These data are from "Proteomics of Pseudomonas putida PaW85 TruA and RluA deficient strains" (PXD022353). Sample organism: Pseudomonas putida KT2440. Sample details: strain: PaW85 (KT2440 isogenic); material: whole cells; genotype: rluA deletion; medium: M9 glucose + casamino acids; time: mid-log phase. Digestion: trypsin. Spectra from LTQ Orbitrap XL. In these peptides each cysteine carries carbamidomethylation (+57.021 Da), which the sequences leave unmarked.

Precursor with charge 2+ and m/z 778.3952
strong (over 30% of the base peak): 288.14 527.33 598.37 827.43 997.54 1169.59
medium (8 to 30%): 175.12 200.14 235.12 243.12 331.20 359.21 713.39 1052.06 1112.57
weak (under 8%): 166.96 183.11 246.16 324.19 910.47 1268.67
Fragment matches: 175.12 y1, 246.16 y2, 527.33 y5, 598.37 y6, 713.39 y7, 827.43 y8, 997.54 y10, 1112.57 y11, 1169.59 y12, 1268.67 y13, 288.14 b3
Proposed peptide: VGMVGDGINDAPALAR
Confidence: 99%
Runners-up: none found
Monoisotopic mass: 1554.7824 Da
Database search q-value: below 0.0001
Taxon: Pseudomonas putida
Neutral mass: 1554.776 Da
Residues the ladder does not order: V1-M3, G7-I8, P12-L14